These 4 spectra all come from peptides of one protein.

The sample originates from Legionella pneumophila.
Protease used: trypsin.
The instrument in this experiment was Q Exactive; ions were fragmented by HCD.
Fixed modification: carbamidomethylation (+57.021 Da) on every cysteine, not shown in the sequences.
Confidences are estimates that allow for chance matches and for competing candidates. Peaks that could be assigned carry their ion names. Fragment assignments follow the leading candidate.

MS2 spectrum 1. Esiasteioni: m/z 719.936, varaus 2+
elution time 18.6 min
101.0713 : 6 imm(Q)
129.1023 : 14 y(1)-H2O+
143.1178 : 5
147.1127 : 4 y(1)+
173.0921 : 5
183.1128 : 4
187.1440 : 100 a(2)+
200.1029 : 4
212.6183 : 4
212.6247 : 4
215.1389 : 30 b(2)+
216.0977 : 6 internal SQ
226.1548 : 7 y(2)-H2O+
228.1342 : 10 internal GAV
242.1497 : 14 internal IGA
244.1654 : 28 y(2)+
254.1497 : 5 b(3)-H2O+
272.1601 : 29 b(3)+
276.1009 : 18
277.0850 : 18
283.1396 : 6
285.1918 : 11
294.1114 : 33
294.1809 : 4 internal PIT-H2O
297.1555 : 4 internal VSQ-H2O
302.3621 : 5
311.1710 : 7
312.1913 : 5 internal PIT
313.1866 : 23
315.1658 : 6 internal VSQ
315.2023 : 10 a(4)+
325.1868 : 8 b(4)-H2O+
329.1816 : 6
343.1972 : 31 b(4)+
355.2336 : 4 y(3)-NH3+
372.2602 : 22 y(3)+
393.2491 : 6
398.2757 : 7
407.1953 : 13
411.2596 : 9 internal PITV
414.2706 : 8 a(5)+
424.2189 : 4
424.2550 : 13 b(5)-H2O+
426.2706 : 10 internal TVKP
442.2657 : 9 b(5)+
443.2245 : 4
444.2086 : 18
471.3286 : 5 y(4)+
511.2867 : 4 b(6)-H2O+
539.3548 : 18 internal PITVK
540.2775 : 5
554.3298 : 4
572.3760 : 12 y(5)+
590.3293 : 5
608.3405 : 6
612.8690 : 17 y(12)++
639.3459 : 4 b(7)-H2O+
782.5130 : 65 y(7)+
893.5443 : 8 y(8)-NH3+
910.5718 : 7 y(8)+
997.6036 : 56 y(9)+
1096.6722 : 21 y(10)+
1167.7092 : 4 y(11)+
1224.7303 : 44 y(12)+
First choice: TIGAVSQPITVKPK
Match probability: 0.99
Runners-up: -

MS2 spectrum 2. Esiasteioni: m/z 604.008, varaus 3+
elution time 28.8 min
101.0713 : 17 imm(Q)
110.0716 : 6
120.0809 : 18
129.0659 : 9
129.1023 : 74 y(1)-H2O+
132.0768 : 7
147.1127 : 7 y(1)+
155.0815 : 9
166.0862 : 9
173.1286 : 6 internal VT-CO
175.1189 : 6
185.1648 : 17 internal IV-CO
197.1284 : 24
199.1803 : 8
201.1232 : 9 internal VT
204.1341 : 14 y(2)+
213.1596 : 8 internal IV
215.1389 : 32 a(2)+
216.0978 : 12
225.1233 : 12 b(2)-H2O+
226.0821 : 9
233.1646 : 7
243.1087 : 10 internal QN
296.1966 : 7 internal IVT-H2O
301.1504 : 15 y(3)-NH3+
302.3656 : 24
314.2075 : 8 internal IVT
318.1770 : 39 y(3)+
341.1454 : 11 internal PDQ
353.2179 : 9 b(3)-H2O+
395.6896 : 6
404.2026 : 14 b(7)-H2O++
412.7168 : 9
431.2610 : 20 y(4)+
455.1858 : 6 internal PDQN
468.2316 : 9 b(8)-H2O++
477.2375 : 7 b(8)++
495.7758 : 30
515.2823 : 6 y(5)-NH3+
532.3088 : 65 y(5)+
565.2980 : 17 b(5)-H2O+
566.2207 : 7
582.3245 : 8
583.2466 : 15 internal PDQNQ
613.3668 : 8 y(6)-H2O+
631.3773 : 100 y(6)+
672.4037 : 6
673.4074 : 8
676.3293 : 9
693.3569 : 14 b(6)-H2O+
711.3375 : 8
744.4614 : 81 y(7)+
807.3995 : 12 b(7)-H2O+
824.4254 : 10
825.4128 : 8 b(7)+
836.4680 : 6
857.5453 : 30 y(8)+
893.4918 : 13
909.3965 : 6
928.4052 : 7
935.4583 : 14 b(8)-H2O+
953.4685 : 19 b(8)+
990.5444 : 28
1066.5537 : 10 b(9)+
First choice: ELKPDQNQLIVTLNGK
Match probability: 0.99
Runners-up: -

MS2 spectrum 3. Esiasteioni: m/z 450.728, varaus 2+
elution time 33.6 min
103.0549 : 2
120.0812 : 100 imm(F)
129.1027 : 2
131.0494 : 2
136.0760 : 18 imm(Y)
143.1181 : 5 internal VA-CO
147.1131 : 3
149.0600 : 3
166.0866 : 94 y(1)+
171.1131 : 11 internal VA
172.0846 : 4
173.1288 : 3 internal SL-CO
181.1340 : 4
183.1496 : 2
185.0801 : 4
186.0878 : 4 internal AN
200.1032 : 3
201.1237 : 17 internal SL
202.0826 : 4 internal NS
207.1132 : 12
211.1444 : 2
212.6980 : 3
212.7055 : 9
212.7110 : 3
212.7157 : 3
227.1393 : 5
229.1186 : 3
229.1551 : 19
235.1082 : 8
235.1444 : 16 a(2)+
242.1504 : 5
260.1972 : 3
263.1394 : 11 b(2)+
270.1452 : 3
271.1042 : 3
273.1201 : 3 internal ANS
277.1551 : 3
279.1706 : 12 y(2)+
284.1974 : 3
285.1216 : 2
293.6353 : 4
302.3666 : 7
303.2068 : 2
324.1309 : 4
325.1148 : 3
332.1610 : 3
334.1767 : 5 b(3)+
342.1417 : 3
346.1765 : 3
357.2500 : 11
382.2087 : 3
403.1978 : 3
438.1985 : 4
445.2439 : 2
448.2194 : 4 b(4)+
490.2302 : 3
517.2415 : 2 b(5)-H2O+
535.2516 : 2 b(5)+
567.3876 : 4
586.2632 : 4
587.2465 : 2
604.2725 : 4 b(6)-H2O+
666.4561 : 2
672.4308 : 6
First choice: YVANSSLF
Match probability: 0.99
Runners-up: -

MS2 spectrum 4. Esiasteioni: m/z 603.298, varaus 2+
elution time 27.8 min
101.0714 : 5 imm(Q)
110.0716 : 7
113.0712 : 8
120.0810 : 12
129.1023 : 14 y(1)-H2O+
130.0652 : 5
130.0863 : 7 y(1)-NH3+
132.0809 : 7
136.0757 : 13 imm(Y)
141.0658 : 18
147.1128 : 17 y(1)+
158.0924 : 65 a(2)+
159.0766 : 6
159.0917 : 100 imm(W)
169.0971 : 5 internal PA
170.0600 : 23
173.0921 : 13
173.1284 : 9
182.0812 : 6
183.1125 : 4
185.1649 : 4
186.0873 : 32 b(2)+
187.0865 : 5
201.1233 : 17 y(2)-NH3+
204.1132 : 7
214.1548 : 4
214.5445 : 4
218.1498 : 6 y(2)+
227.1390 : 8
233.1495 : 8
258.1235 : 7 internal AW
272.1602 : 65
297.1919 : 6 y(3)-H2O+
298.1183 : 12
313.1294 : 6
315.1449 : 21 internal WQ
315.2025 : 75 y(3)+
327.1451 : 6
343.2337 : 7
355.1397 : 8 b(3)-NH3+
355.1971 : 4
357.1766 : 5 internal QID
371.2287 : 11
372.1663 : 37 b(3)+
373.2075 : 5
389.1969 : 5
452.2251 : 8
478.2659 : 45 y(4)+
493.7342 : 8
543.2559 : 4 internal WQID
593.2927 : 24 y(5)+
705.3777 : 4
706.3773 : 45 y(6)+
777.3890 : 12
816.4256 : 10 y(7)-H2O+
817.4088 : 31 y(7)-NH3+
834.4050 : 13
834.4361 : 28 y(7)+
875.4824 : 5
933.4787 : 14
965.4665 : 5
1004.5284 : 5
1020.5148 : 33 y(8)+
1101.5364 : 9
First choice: NAWQIDYPAK
Match probability: 0.90
Runners-up: -

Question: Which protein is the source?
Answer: Membrane protein insertase YidC (yidC, Q5ZR81).

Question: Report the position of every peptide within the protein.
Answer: NAWQIDYPAK (21-30), YVANSSLF (123-130), ELKPDQNQLIVTLNGK (152-167), TIGAVSQPITVKPK (293-306).

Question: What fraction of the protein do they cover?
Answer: They cover 9% of the protein, 48 of its 556 residues.